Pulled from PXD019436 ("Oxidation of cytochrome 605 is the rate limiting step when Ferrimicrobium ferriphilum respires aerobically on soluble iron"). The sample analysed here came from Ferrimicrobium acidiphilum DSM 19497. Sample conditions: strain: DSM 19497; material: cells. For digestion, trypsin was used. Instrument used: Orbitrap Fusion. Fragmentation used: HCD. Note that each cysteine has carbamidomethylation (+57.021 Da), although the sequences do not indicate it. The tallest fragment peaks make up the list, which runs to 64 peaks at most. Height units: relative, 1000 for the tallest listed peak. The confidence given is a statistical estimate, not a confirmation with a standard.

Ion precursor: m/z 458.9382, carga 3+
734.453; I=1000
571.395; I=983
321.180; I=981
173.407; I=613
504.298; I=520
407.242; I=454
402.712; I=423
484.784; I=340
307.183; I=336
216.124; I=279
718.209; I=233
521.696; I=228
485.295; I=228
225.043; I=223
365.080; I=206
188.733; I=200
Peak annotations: y5 = 571.395, y6 = 734.453, y8 2+ = 484.784, b4 = 407.242, b5 = 504.298, b6 2+ = 321.180, b7 2+ = 402.712
Best hit: HGVLPHYLLVAR, 0.90
PTMs: none | Calculated monoisotopic mass: 1373.7932 Da | Cleavages seen: 4 of 11 | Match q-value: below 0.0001 | From protein: DoxX (FEAC_16260, A0A0D8FUB3) | Residues: 107-118 | Taxon: Ferrimicrobium acidiphilum | Measured neutral mass: 1373.793 Da